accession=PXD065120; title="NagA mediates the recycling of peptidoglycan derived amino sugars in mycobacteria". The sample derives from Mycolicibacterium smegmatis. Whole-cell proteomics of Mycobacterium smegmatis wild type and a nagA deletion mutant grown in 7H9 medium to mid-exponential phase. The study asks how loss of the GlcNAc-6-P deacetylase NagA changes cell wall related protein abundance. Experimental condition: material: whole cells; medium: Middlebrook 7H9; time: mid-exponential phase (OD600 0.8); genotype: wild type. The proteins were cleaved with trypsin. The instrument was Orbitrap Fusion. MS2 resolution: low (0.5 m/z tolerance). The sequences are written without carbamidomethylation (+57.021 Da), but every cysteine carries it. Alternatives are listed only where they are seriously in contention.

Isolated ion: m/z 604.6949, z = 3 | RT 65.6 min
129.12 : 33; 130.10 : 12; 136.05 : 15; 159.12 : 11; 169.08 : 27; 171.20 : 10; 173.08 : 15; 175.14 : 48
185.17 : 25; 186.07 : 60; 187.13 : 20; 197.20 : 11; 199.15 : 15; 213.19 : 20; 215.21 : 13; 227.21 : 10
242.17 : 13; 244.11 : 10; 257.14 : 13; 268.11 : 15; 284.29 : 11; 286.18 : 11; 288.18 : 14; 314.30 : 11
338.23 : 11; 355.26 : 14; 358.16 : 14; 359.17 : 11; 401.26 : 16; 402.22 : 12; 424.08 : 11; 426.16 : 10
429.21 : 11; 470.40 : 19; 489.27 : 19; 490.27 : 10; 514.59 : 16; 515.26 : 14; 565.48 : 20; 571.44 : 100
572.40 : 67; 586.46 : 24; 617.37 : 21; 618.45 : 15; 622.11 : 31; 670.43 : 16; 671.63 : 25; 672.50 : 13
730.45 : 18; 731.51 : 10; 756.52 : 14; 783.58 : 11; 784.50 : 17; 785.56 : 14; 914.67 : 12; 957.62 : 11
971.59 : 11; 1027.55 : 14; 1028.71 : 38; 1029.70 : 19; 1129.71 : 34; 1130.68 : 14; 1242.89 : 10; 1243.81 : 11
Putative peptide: GQATIVLTGGGTGIGLLKR
Match probability: 0.99
Formula: C79H142N24O24
Intensity explained: 39%
Backbone bonds with an ion: 12 of 18
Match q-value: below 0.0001
Protein: 6-phosphogluconolactonase (pgl, A0QWX6)
Taxon: Mycolicibacterium smegmatis
Precursor neutral mass: 1811.063 Da
Ions assigned:
b(3)(2+) 129.12
b(2)-NH3 169.08
y(1) 175.14
b(2) 186.07
b(3) 257.14
y(2)-NH3 286.18
b(4) 358.16
y(12)(2+) 565.48
y(5) 586.46
y(13)(2+) 622.11
y(14)(2+) 671.63
y(7) 756.52
b(8) 784.50
y(9) 914.67
y(10) 971.59
y(11) 1028.71
y(11) M+1 1029.70
y(12) 1129.71
y(12) M+1 1130.68
y(13) 1242.89